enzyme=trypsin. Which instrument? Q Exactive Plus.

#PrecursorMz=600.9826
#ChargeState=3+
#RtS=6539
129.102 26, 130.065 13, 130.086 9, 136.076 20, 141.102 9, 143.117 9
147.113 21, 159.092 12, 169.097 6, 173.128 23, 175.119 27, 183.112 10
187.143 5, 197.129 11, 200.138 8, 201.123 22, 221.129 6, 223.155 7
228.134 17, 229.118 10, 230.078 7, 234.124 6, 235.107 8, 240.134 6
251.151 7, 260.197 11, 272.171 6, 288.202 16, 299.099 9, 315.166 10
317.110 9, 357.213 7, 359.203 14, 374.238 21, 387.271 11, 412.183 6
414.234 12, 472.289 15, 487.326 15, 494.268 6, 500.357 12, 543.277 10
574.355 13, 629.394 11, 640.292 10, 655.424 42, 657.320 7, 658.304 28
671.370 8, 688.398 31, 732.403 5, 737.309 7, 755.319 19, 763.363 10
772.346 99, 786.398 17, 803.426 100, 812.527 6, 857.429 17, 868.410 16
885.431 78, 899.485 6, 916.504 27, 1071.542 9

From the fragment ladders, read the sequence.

Neutral mass 1799.926 Da (precursor m/z 600.9826, 3+).

Start at 19.018 (water plus a proton) and follow the y series from the C-terminus:
y1 147.113: +128.095 = K
y2 260.197: +113.084 = L/I
y3 374.238: +114.041 = N
y4 487.326: +113.088 = L/I
y5 574.355: +87.029 = S
y6 688.398: +114.043 = N
y7 803.426: +115.028 = D
y8 916.504: +113.078 = L/I
MH+ minus the last y ion: 884.43 = unidentified residues

b ladder (N-terminus first), start = proton (1.007):
b 414.234: +413.227 = unidentified residues
b 543.277: +129.043 = E
b 658.304: +115.027 = D
b 772.346: +114.042 = N
b 885.431: +113.085 = L/I

Together the steps give <gap 413.227>EDNLLDNSLNLK, with each open stretch written as its mass. L stands for leucine or isoleucine, which have the same mass.

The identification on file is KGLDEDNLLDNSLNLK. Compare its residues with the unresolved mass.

- KGLD: calculated 413.227, observed 413.227
The peptide's calculated mass is 1799.927 Da.

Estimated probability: 0.99
Peak annotations: y1-H2O (129.102); y1-NH3 (130.086); b3-H2O^2 (141.102); y1 (147.113); b2-NH3 (169.097); int(SL-CO) (173.128); int(SL-H2O) (183.112); int(NL-CO) (200.138); int(SL) (201.123); int(NL) (228.134); int(LD) (229.118); int(DN) (230.078); y2 (260.197); int(DNS-H2O) (299.099); int(NSL) (315.166); int(DNS) (317.110); y3-NH3 (357.213); y3 (374.238); b4 (414.234); y4 (487.326); b5 (543.277); y5 (574.355); b6-H2O (640.292); b6 (658.304); y6-NH3 (671.370); y6 (688.398); b7-NH3 (755.319); b7 (772.346); y7-NH3 (786.398); y7 (803.426); b8-NH3 (868.410); b8 (885.431); y8-NH3 (899.485); y8 (916.504)